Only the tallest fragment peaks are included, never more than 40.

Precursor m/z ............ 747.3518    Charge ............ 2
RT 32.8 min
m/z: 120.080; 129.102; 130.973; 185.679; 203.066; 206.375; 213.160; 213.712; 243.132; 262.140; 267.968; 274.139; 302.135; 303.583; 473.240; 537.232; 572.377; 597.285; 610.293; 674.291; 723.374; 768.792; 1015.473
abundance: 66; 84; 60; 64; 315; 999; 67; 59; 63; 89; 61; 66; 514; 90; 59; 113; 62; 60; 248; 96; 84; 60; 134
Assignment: SDVLEYLHM[Oxidation]QDK
Chance of being right: 90%
PTMs: oxidation on M9; Intensity explained: 46%; Bonds covered: 5 of 11; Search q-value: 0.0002; Protein match: TIGR00153 family protein (PFDSM3638_05130, A0A5C0XS67); Protein positions: 81-92
Identified fragments: 129.10: y1-H2O, 203.07: b2, 262.14: y2, 274.14: a3, 302.14: b3, 537.23: y4, 610.29: y5-CH4SO, 674.29: y5, 723.37: y6-CH4SO

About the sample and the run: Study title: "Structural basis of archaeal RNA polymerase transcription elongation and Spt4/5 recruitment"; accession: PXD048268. The sample under study is from Pyrococcus furiosus. Experimental condition: strain: HisOnly; material: His-tag affinity eluate from cell lysate; genotype: plasmid expressing 6xHis-tag only; treatment: pulldown bait: His-tag only (control); time: 12 hours growth; medium: half-strength SME with yeast extract, peptone, pyruvate; setting: 95 °C, anaerobic. Cleaved with trypsin. Which instrument? Q Exactive HF.